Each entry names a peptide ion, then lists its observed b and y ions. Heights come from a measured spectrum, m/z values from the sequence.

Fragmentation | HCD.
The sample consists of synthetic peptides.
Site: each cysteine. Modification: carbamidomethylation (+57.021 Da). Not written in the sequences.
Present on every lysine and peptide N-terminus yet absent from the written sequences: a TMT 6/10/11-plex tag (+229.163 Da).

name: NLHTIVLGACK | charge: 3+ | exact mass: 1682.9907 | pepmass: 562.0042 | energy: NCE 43
[268.657, 3] <y2++>;
[297.682, 73] <b3++>;
[344.213, 29] <b1>;
[348.206, 100] <b4++>;
[376.276, 33] <y1>;
[404.748, 9] <b5++>;
[454.282, 5] <b6++>;
[457.297, 80] <b2>;
[536.306, 29] <y2>;
[539.335, 2] <b8++>;
[594.356, 27] <b3>;
[607.344, 15] <y3>;
[664.365, 55] <y4>;
[695.404, 15] <b4>;
[777.449, 26] <y5>;
[808.488, 2] <b5>;
[876.517, 12] <y6>

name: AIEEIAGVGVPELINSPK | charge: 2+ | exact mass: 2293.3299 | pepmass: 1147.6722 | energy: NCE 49
[301.207, 97] <b1>;
[376.276, 22] <y1>;
[414.291, 46] <b2>;
[473.328, 41] <y2>;
[543.334, 72] <b3>;
[560.361, 7] <y3>;
[672.377, 100] <b4>;
[674.403, 5] <y4>;
[785.461, 28] <b5>;
[787.488, 2] <y5>;
[856.498, 19] <b6>;
[913.519, 25] <b7>;
[1012.588, 5] <b8>;
[1069.609, 8] <b9>

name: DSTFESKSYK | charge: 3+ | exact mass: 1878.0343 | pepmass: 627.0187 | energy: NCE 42
[345.197, 39] <b1>;
[376.276, 41] <y1>;
[432.229, 14] <b2>;
[492.318, 5] <y4++>;
[533.277, 18] <b3>;
[535.834, 15] <y5++>;
[539.339, 18] <y2>;
[600.355, 7] <y6++>;
[626.371, 34] <y3>;
[627.343, 100] <b7++>;
[670.859, 7] <b8++>;
[673.890, 7] <y7++>;
[680.345, 14] <b4>;
[724.414, 6] <y8++>;
[752.390, 4] <b9++>;
[767.930, 17] <y9++>;
[809.388, 22] <b5>;
[896.420, 6] <b6>;
[1199.704, 4] <y6>

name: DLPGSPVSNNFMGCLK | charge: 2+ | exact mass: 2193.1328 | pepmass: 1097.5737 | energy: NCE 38
[345.197, 100] <b1>;
[376.276, 30] <y1>;
[458.281, 33] <b2>;
[489.360, 12] <y2>;
[555.334, 4] <b3>;
[612.355, 10] <b4>;
[649.390, 5] <y3>;
[699.387, 15] <b5>;
[706.412, 24] <y4>;
[837.452, 12] <y5>;
[895.509, 4] <b7>;
[984.521, 6] <y6>;
[1098.564, 5] <y7>;
[1212.607, 3] <y8>;
[1299.639, 7] <y9>;
[1495.760, 5] <y11>;
[1736.866, 4] <y14>

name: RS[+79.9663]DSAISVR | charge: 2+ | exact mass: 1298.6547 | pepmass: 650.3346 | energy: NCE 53
[175.119, 100] <y1>;
[274.187, 11] <y2>;
[361.219, 10] <y3>;
[386.271, 14] <b1>;
[474.303, 5] <y4>;
[545.341, 6] <y5>;
[632.373, 36] <y6>

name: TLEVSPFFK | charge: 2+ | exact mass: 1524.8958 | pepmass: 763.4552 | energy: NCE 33
[331.218, 50] <b1>;
[376.276, 45] <y1>;
[444.302, 35] <b2>;
[523.344, 25] <y2>;
[573.345, 90] <b3>;
[670.413, 5] <y3>;
[672.413, 65] <b4>;
[759.445, 75] <b5>;
[767.465, 100] <y4>;
[854.497, 65] <y5>;
[856.498, 5] <b6>;
[953.566, 30] <y6>;
[1003.566, 10] <b7>;
[1082.608, 20] <y7>;
[1150.635, 5] <b8>;
[1195.692, 15] <y8>

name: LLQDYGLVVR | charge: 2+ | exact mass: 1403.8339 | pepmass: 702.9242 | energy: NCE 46
[175.119, 100] <y1>;
[274.187, 16] <y2>;
[343.254, 97] <b1>;
[373.256, 7] <y3>;
[456.338, 41] <b2>;
[486.340, 5] <y4>;
[543.361, 16] <y5>;
[584.397, 20] <b3>;
[699.424, 89] <b4>;
[706.425, 88] <y6>;
[821.452, 8] <y7>;
[862.487, 22] <b5>;
[919.509, 70] <b6>;
[949.510, 5] <y8>;
[1032.593, 10] <b7>;
[1062.594, 11] <y9>

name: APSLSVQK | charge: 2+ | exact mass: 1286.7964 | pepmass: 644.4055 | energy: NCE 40
[301.207, 100] <b1>;
[376.276, 51] <y1>;
[398.260, 6] <b2>;
[485.292, 23] <b3>;
[494.305, 2] <y7++>;
[504.334, 54] <y2>;
[598.376, 19] <b4>;
[603.403, 23] <y3>;
[685.408, 30] <b5>;
[690.435, 37] <y4>;
[784.477, 12] <b6>;
[803.519, 9] <y5>;
[890.551, 14] <y6>;
[912.535, 6] <b7>;
[987.604, 52] <y7>

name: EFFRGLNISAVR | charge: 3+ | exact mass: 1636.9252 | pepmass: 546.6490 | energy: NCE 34
[175.119, 100] <y1>;
[345.224, 7] <y3>;
[359.213, 14] <b1>;
[405.229, 36] <b4++>;
[432.257, 43] <y4>;
[506.281, 21] <b2>;
[545.341, 21] <y5>;
[603.845, 14] <b8++>;
[640.367, 29] <y11++>;
[647.361, 50] <b9++>;
[653.350, 14] <b3>;
[659.383, 29] <y6>;
[682.880, 100] <b10++>;
[732.414, 50] <b11++>;
[829.489, 21] <y8>

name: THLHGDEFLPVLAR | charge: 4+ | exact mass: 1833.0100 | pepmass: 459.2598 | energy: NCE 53
[175.119, 48] <y1>;
[234.642, 4] <b2++>;
[246.156, 11] <y2>;
[278.184, 1] <y5++>;
[291.184, 1] <b3++>;
[331.218, 52] <b1>;
[359.240, 26] <y3>;
[359.714, 9] <b4++>;
[388.224, 7] <b5++>;
[445.738, 24] <b6++>;
[458.309, 21] <y4>;
[468.277, 100] <b2>;
[510.259, 2] <b7++>;
[555.361, 23] <y5>;
[581.361, 36] <b3>

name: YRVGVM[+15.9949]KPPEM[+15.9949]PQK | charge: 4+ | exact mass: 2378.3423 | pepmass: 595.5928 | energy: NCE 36
[275.171, 10] <b2++>;
[301.197, 58] <y3++>;
[353.216, 3] <b4++>;
[374.715, 3] <y4++>;
[376.276, 47] <y1>;
[393.234, 3] <b1>;
[402.750, 1] <b5++>;
[436.934, 10] <b7+++>;
[469.285, 3] <b8+++>;
[476.268, 3] <b6++>;
[504.334, 18] <y2>;
[544.650, 56] <b10+++>;
[549.335, 4] <b2>;
[593.661, 16] <b11+++>;
[601.387, 100] <y3>;
[654.897, 4] <b7++>;
[668.699, 1] <b13+++>;
[703.423, 1] <b8++>;
[705.424, 3] <b4>;
[714.918, 3] <y8++>;
[748.422, 8] <y4>;
[804.493, 3] <b5>;
[816.471, 11] <b10++>;
[877.465, 1] <y5>;
[889.989, 3] <b11++>;
[974.518, 3] <y6>;
[1071.571, 4] <y7>

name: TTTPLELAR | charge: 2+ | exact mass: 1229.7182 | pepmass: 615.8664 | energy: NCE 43
[175.119, 100] <y1>;
[246.156, 12] <y2>;
[331.218, 23] <b1>;
[359.240, 35] <y3>;
[432.266, 19] <b2>;
[488.283, 5] <y4>;
[533.313, 47] <b3>;
[601.367, 1] <y5>;
[698.420, 13] <y6>;
[743.450, 15] <b5>;
[799.467, 3] <y7>;
[872.493, 19] <b6>;
[900.515, 6] <y8>;
[985.577, 3] <b7>

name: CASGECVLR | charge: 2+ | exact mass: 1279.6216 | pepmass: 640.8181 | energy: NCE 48
[175.119, 100] <y1>;
[288.203, 8] <y2>;
[387.271, 6] <y3>;
[390.201, 32] <b1>;
[461.238, 17] <b2>;
[547.302, 12] <y4>;
[548.270, 16] <b3>;
[605.291, 26] <b4>;
[733.366, 4] <y6>;
[734.334, 43] <b5>;
[891.435, 4] <y8>;
[894.365, 8] <b6>;
[1106.517, 4] <b8>